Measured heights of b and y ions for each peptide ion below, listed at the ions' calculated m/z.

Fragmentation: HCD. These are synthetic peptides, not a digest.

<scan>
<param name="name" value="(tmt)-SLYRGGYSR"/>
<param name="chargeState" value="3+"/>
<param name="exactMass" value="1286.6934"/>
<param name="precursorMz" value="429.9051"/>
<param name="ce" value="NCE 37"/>
<mz>539.257 430.286 317.202 175.119 593.350 432.250 482.236 557.298 262.151 375.229 513.782 425.214 486.257 429.714 348.183 213.111 403.740 863.494</mz>
<intensity>100 84 65 50 22 21 20 20 19 13 13 12 12 11 5 3 2 1</intensity>
<ann>"y5" "b2" "b1" "y1" "b3" "b6^2" "y4" "b8^2" "y2" "b4^2" "b7^2" "y3" "y8^2" "y7^2" "y6^2" "y3^2" "b5^2" "b6"</ann>
</scan>

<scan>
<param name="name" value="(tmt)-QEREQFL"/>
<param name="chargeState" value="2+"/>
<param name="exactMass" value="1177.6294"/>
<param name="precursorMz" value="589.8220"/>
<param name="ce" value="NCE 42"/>
<mz>358.229 487.271 450.740 132.102 772.415 279.170 692.373 386.711 821.415 900.474 524.275</mz>
<intensity>100 93 54 50 50 46 33 31 24 15 13</intensity>
<ann>"b1" "b2" "b5^2" "y1" "b4" "y2" "y5" "b4^2" "y6" "b5" "b6^2"</ann>
</scan>

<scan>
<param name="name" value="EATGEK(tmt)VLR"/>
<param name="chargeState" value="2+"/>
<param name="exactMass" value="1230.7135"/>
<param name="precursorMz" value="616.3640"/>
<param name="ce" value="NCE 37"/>
<mz>175.119 551.843 1057.609 944.525 845.457 372.768 516.324 1031.641 201.087 930.593 465.800 288.203 387.271 423.232</mz>
<intensity>100 47 46 28 27 25 20 17 12 12 11 8 5 4</intensity>
<ann>"y1" "y8^2" "b8" "b7" "b6" "y4^2" "y7^2" "y7" "b2" "y6" "y6^2" "y2" "y3" "b6^2"</ann>
</scan>

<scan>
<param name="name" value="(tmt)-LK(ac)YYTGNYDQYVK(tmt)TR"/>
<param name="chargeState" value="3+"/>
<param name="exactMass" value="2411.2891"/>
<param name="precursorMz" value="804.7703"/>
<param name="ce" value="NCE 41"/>
<mz>513.360 676.423 343.254 175.119 512.311 839.486 1023.615 633.424 276.167 895.556 732.493 1111.599 940.534 257.184 997.556 1138.642 470.771 448.282 1389.689 1472.770 366.750 787.412 1301.705</mz>
<intensity>100 58 54 32 26 21 18 11 10 10 9 9 8 7 7 6 5 4 4 4 3 3 3</intensity>
<ann>"b2" "b3" "b1" "y1" "y6^2" "b4" "y6" "y3" "y2" "y5" "y4" "b7" "b5" "b2^2" "b6" "y7" "b5^2" "y5^2" "b9" "y10" "y4^2" "y11^2" "y8"</ann>
</scan>

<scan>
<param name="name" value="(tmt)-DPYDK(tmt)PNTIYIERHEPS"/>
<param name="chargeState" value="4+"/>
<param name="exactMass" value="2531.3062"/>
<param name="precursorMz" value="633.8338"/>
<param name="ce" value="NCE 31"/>
<mz>539.303 203.103 777.411 695.374 1030.495 751.916 644.851 734.397 345.197 867.432 720.340 754.348 515.751 313.156 688.710 833.448 730.046 605.313 625.305 434.220 604.998 442.250 106.050 572.293 728.365 1143.579 332.145 469.204 622.817 954.511 377.678 587.829 889.990</mz>
<intensity>100 92 90 62 34 32 27 26 22 20 16 16 15 14 13 10 8 7 7 6 5 4 3 3 3 3 2 2 2 2 1 1 1</intensity>
<ann>"b5^2" "y2" "b15^3" "b8^2" "y8" "b9^2" "b7^2" "b14^3" "b1" "y7" "b4" "y6" "y8^2" "y5^2" "b13^3" "b10^2" "y16^3" "b3" "y5" "y7^2" "y13^3" "b2" "y1" "y9^2" "y12^2" "y9" "y3" "y4" "y10^2" "b12^2" "y6^2" "b6^2" "b11^2"</ann>
</scan>

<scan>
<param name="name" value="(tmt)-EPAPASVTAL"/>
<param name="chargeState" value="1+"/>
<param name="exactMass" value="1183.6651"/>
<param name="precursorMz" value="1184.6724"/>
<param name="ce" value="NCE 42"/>
<mz>359.213 456.266 527.303 695.393 782.425 624.355 203.139 304.187</mz>
<intensity>100 55 33 9 9 4 1 1</intensity>
<ann>"b1" "b2" "b3" "b5" "b6" "b4" "y2" "y3"</ann>
</scan>